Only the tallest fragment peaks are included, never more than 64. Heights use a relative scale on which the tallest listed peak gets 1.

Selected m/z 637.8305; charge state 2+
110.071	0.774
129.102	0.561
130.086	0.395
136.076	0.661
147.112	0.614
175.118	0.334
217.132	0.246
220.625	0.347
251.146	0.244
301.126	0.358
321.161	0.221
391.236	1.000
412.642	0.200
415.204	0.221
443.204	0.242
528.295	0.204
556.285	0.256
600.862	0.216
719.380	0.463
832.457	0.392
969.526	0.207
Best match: AAYHLAQEPFK (0.99)
Elemental formula: C60H87N15O16
From protein: Endopeptidase O (pepO, A0A0H2UR08)
Protein positions: 310-320
Precursor neutral mass: 1273.646 Da
Fragment matches: 147.112 is y1, 391.236 is y3, 719.380 is y6, 832.457 is y7, 969.526 is y8, 443.204 is b4, 556.285 is b5, 129.102 is y1-H2O, 130.086 is y1-NH3, 528.295 is a5, 110.071 is imm H, 136.076 is imm Y

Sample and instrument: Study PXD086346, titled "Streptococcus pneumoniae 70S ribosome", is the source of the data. Sample species: Streptococcus pneumoniae TIGR4. Sample details: strain: TIGR4; material: purified 70S ribosome; extract: in-gel trypsin digest, three gel slices. Enzymatic digestion was performed using trypsin. The instrument in this experiment was Q Exactive HF.